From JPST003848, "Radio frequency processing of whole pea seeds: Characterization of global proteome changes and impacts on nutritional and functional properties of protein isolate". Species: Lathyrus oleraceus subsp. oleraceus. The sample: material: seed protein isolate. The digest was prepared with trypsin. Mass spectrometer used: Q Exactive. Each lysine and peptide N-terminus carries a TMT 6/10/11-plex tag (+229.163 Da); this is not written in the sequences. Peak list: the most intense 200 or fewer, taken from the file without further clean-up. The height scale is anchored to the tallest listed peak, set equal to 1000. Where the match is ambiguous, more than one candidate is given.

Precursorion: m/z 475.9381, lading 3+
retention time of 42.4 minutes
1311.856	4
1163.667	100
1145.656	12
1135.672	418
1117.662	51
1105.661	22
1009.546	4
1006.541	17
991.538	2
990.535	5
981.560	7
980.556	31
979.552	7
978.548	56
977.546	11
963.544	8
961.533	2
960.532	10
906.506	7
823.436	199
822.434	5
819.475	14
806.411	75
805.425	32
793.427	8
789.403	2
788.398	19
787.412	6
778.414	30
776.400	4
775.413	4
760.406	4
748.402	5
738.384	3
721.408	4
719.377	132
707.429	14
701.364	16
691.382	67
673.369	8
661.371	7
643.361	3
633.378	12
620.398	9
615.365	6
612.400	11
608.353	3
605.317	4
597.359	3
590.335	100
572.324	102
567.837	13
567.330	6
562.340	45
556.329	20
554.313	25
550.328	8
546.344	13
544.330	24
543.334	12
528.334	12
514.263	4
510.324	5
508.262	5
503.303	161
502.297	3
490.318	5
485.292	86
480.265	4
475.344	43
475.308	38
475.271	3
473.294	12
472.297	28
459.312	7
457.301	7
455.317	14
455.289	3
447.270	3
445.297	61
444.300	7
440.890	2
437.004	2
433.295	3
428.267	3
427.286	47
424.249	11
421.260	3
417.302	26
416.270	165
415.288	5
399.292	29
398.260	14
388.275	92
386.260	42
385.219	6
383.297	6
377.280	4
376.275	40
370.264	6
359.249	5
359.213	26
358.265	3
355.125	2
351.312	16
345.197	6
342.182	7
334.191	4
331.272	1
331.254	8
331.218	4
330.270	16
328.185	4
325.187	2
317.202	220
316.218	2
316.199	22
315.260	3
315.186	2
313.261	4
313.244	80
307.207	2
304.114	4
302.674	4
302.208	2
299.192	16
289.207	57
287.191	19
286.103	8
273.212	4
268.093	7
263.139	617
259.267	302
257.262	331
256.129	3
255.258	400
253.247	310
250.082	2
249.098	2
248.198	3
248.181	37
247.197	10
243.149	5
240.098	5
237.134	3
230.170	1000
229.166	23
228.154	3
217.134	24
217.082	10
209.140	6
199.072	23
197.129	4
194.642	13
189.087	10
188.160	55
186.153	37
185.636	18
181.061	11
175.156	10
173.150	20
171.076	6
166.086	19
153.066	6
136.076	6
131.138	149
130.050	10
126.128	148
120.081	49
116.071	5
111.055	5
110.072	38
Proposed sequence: SVSSESKPF (near certain, 99%)
Mods: only the fixed ones
Calculated monoisotopic mass: 1424.7917 Da
Precursor error: +0.5 ppm
Intensity explained: 55%
Cleavages seen: 8 of 8
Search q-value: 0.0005
Protein: Cupin type-1 domain-containing protein (KIW84_056028, A0A9D4X1R0)
Position in protein: 246-254
Species: Pisum sativum
Peptide ends: one end was not made by the enzyme
Stretches of unproven order: none
Fragment assignments:
immonium F: 120.08
reporter: 126.13
reporter: 131.14
y1: 166.09
tag ion: 230.17
y2: 263.14
internal-SSE-H2O: 286.10
a1: 289.21
internal-SSE: 304.11
b1: 317.20
a2: 388.28
b2-H2O: 398.26
b2: 416.27
b3-H2O: 485.29
b3: 503.30
a4: 562.34
b4-H2O: 572.32
b4: 590.34
y3: 620.40
internal-SESK: 661.37
a5: 691.38
b5-H2O: 701.36
y4: 707.43
b5: 719.38
a6: 778.41
b6-H2O: 788.40
b6-H2O M+1: 789.40
b6: 806.41
a7: 1135.67
b7-H2O: 1145.66
b7: 1163.67